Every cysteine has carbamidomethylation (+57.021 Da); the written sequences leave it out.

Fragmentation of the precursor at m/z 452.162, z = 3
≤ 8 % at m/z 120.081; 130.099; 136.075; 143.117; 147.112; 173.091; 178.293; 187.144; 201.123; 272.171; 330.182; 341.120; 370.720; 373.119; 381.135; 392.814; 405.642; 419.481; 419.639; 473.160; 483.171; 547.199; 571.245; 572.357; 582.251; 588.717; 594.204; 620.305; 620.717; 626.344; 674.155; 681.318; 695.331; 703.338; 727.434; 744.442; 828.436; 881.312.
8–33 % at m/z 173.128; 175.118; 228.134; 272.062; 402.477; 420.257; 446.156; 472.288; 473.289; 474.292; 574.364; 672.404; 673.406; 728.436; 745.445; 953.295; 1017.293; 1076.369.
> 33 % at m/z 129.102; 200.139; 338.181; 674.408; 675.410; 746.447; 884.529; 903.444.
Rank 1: NM[Oxidation]QDMVEDYR plus a calcium ion in place of two protons (+37.947 Da), site not determined
Certainty: low
Precursor neutral mass: 1353.464 Da
Interpreted peaks: 175.118: y1, 338.181: y2, 582.251: y4, 681.318: y5, 483.171: y7^2, 547.199: y8^2, 620.717: y9^2, 674.155: b5, 1017.293: b8, 1076.369: y8-NH3, 588.717: y9-CH4SO^2, 373.119: b3-NH3, 953.295: b8-CH4SO, 446.156: p-H2O^3, 136.075: Imm-Y

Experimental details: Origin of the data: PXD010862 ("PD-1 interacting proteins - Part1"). Origin (species): Mus musculus. The study identifies proteins interacting with the coinhibitory receptor PD-1 in primary mouse CD4+ effector T cells by affinity purification of endogenously Twin-Strep-tagged PD-1 followed by mass spectrometry. Cells from PD-1-OST knock-in mice and from wild-type control mice were left unstimulated or treated with pervanadate for 2, 5 or 15 min, in three independent biological replicates. Recorded for this sample: material: CD4+ effector T cells; extract: Strep-Tactin affinity purification of PD-1 complexes. The proteins were cleaved with trypsin. The peptides were measured on Orbitrap Fusion Lumos. Peaks come from MaxQuant's processed lists, in which most multiply charged fragments are given as 1+.